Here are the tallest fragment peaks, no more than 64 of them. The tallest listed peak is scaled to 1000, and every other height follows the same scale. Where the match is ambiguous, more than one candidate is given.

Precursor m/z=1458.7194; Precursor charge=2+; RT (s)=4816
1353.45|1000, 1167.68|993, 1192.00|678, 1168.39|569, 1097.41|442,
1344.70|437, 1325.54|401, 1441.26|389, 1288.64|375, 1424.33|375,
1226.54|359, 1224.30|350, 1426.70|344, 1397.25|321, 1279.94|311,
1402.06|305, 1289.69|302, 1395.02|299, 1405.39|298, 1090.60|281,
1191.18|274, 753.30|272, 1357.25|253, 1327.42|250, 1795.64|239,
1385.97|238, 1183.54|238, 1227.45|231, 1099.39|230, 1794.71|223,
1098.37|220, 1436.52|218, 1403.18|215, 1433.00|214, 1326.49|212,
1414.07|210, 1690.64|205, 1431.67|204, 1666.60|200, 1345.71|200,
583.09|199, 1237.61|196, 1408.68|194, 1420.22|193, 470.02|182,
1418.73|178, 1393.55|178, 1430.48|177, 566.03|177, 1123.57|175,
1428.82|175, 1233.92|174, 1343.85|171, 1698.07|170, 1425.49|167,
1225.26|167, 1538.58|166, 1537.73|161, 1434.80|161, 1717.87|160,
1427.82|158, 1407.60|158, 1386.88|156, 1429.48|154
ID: NPEEIPWGQAGAEIVVESTGVFTDKDK
Probability correct: 99%
Modifications: none; Precursor mass error: +1.8 ppm; Explained intensity: 38%; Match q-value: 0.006; Observed mass: 2915.424 Da; Residues whose order the peaks leave open: P6-A10, G11-E13, I14-V15, S18-V21, F22-K27
Identified fragments:
1353.45: y25++
1167.68: y22++
1097.41: y10
1325.54: y12
1288.64: y24++
1226.54: y11
1224.30: y23++
1402.06: y26++
753.30: y6
1795.64: y17 M+1
1227.45: y11 M+1
1794.71: y17
1098.37: y10 M+1
1326.49: y12 M+1
1690.64: b16
583.09: b5
470.02: b4
1538.58: y14 M+1
1537.73: y14
1407.60: y13-NH3

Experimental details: Digestion was done with trypsin. The data were collected using CID fragmentation. Fragments were measured at unit resolution, so match them within 0.5 m/z.